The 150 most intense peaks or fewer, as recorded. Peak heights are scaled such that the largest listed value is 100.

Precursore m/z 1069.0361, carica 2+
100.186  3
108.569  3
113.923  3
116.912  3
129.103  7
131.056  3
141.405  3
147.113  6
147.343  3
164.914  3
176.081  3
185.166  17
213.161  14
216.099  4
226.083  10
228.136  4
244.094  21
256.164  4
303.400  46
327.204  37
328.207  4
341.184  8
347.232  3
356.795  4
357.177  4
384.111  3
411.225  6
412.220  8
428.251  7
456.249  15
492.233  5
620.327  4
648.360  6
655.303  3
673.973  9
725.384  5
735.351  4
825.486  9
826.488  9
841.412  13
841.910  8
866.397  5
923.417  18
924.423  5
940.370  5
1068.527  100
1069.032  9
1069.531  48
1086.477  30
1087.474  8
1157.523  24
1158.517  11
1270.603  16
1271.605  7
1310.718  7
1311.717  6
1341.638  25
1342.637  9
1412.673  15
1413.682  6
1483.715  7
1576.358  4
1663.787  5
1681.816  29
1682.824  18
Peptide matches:
1) VINEPTAAALAYGMDKTEDK	0.99
Modified residues: none; Chemical formula: C92H149N23O33S; Precursor mass error: +7.8 ppm; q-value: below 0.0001; Source protein: Heat shock 70 kDa protein cognate 5 (Hsc70-5, P29845); Organism: Drosophila melanogaster
Identified fragments:
129.103	y1-H2O+
147.113	y1+
185.166	a2+
213.161	b2+
216.099	NE-CO internal
226.083	NE-H2O internal
228.136	IN internal
244.094	NE internal
256.164	AAL internal
327.204	b3+
328.207	b3+ isotope
341.184	PTAA internal
357.177	INE internal
412.220	PTAAA internal
428.251	a4+
456.249	b4+
492.233	y4+
620.327	y5+
725.384	b7+
735.351	y6+
841.412	y16++
841.910	y16++ isotope
866.397	y7+
923.417	y8+
924.423	y8+ isotope
1069.032	prec++
1086.477	y9+
1087.474	y9+ isotope
1157.523	y10+
1158.517	y10+ isotope
1270.603	y11+
1271.605	y11+ isotope
1341.638	y12+
1342.637	y12+ isotope
1412.673	y13+
1413.682	y13+ isotope
1483.715	y14+
1681.816	y16+
1682.824	y16+ isotope

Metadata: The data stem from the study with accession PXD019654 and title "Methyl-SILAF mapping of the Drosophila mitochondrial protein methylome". The sample analysed here came from Drosophila melanogaster. Cleavage enzyme: trypsin. Peptides were fragmented with HCD.